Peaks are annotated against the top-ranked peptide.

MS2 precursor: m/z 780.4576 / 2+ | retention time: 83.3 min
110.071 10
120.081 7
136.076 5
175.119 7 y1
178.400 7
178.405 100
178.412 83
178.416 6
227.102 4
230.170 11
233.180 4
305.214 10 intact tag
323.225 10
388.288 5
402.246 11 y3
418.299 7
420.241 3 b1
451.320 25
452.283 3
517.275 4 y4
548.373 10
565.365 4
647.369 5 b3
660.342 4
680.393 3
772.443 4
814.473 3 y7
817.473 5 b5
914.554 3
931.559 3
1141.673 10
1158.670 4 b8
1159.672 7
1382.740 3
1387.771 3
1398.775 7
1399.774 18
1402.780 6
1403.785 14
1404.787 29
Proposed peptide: [+304.2071]-DNLVAILDINR [0.90]
Mods: a TMTpro tag on the N-terminus | Formula: C62[13C]7H119N17[15N]2O21 | Calculated mass: 1558.9003 Da | Precursor mass error: +0.2 ppm | Share of listed intensity explained: 11% | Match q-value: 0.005 | Source protein: Transketolase (TKT, P29401) | Protein positions: 176-186 | Specificity: one end was not made by the enzyme

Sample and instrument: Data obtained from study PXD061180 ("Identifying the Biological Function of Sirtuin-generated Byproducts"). Organism: Homo sapiens. Experimental condition: strain: HCT116; material: cell lysate; extract: soluble fraction after 48-58 °C heat gradient; multiplexed treatments: water control, O-acetyl-ADP-ribose, ADP-ribose, nicotinamide, NAD, AMP (1 mM each). Protein cleavage by trypsin. The instrument in this experiment was Orbitrap Fusion Lumos; ions were fragmented by HCD.